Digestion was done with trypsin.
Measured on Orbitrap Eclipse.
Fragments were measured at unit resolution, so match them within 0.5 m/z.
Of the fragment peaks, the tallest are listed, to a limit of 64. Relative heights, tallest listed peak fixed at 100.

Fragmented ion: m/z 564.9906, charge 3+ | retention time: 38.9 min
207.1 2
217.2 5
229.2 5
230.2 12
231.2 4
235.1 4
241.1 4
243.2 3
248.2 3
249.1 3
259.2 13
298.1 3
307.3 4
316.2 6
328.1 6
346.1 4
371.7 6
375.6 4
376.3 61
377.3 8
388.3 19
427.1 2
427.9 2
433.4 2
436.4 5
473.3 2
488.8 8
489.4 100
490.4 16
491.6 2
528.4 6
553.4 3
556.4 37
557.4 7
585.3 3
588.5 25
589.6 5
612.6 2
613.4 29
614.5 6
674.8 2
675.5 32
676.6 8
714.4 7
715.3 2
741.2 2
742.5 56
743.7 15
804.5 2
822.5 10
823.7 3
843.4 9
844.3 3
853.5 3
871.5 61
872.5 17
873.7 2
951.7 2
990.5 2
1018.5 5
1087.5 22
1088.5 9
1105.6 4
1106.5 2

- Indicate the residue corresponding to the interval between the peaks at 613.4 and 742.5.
  Between the peaks lies a gap of 129.1, matching glutamate (E), for which the residue mass is 129.0.

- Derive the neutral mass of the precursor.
  Result 1691.950 Da; calc: (m/z − 1.00728) × 3.

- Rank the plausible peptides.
  (tmt)-GTPAGEEFSVLK(tmt)
ID confidence: 99%

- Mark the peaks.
  - 376.3: y1+
- 489.4: y2+
- 588.5: y3+
- 675.5: y4+
- 822.5: y5+
- 951.7: y6+
- 388.3: b2+
- 556.4: b4+
- 613.4: b5+
- 742.5: b6+
- 371.7: b6++
- 871.5: b7+
- 436.4: b7++
- 1018.5: b8+
- 1105.6: b9+
- 553.4: b9++
- 804.5: y5-H2O+
- 853.5: b7-H2O+
- 1087.5: b9-H2O+
- 259.2: a1+
- 528.4: a4+
- 377.3: y1+ iso1
- 490.4: y2+ iso1
- 557.4: b4+ iso1
- 589.6: y3+ iso1
- 614.5: b5+ iso1
- 676.6: y4+ iso1
- 823.7: y5+ iso1
- 872.5: b7+ iso1
- 1088.5: b9-H2O+ iso1
- 1106.5: b9+ iso1

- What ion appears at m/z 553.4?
  The identity of the m/z 553.4 peak is b9++: the first 9 residues (GTPAGEEFS), charge 2+.

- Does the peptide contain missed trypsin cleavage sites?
  The peptide contains none.

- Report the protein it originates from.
  Serpin I2 (Serpini2, Q9JK88), residues 79 to 90.

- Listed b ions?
  b2, b4, b5, b6, b7, b8 and b9.